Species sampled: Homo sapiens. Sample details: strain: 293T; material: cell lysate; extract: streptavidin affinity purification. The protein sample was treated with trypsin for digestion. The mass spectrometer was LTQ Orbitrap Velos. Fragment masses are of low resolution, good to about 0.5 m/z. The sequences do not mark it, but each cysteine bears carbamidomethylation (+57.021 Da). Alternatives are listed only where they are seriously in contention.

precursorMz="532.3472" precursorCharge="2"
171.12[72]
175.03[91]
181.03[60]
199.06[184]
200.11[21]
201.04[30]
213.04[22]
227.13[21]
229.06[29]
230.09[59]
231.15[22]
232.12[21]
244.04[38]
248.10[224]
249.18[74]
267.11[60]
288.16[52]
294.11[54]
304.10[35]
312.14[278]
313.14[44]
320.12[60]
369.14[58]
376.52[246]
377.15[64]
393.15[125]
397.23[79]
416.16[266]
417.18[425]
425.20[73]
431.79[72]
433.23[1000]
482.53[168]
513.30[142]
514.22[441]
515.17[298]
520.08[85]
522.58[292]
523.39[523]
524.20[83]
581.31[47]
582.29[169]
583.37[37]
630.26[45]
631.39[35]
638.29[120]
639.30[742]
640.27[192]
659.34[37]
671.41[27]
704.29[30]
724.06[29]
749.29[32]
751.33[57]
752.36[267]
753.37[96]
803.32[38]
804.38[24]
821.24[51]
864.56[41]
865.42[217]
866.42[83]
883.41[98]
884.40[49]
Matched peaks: y3+ = 393.15; y5+ = 582.29; y6+ = 639.30; y6++ = 320.12; y7+ = 752.36; y8++ = 433.23; b2+ = 199.06; b3+ = 312.14; b4+ = 425.20; b7+ = 671.41; b9+ = 883.41; b3-H2O+ = 294.11; b8-NH3+ = 751.33; a2+ = 171.12; a4+ = 397.23; y8+ or b9-H2O+ = 865.42; p-H2O++ = 523.39; y5+ 13C = 583.37; y6+ 13C = 640.27; y7+ 13C = 753.37; b9+ 13C = 884.40
Match: VVLIGGK(+4)PDR(+6)
Confidence: 99%
PTMs: a SILAC label on K7 and a heavy SILAC label on R10
Calculated monoisotopic mass: 1062.6795 Da
Bond coverage: 6 of 9
Source protein: Heterogeneous nuclear ribonucleoprotein K (HNRNPK, P61978)
Location: 192-201
Species: Homo sapiens
Observed mass: 1062.680 Da
Stretches of unproven order: G6-K7, P8-D9